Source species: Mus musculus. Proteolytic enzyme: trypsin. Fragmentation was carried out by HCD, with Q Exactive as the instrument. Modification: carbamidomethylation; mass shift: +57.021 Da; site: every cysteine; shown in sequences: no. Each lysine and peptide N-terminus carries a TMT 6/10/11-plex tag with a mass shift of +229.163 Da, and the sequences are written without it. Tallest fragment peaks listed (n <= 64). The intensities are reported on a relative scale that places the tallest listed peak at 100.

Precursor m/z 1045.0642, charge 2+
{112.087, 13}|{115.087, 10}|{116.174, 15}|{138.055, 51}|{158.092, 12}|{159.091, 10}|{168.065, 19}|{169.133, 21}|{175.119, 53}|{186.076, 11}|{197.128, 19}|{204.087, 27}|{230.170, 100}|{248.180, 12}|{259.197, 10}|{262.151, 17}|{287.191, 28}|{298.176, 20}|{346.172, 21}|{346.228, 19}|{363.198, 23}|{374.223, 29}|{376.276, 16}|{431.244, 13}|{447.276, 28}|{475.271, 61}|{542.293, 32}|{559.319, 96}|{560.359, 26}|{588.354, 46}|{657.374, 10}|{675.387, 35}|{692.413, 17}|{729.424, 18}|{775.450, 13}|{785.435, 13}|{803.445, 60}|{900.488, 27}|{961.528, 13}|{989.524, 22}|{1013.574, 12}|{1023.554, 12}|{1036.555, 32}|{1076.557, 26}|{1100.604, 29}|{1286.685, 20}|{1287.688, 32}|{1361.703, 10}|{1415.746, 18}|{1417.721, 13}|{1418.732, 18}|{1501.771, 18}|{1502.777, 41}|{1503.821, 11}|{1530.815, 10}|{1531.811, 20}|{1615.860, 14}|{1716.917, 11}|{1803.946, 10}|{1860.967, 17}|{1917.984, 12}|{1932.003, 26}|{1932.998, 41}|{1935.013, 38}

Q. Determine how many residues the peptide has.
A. Residues: 18.

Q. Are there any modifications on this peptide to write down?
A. No, nothing to report.

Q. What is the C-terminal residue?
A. It is arginine (R).

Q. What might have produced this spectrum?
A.
- GSTLSQWSLGNGIPVTSR, probability 0.99

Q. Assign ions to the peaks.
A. 175.119 is y1; 262.151 is y2; 363.198 is y3; 559.319 is y5; 729.424 is y7; 900.488 is y9; 1013.574 is y10; 1100.604 is y11; 1286.685 is y12; 1501.771 is y14; 287.191 is b1; 374.223 is b2; 475.271 is b3; 588.354 is b4; 675.387 is b5; 803.445 is b6; 989.524 is b7; 1076.557 is b8; 1417.721 is b12; 1530.815 is b13; 158.092 is y1-NH3; 346.172 is y3-NH3; 542.293 is y5-NH3; 657.374 is b5-H2O; 785.435 is b6-H2O; 259.197 is a1; 346.228 is a2; 447.276 is a3; 560.359 is a4; 775.450 is a6; 961.528 is a7; 1036.555 is precursor-NH3++; 169.133 is internal PV-CO; 197.128 is internal PV; 298.176 is internal PVT; 112.087 is imm(R-NH3); 159.091 is imm(W); 230.170 is cleaved tag; 1418.732 is b12 iso1

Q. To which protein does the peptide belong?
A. Endoplasmic reticulum metallopeptidase 1 (Ermp1, Q3UVK0), residues 803 to 820.

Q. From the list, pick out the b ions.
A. b1, b2, b3, b4, b5, b6, b7, b8, b12 and b13.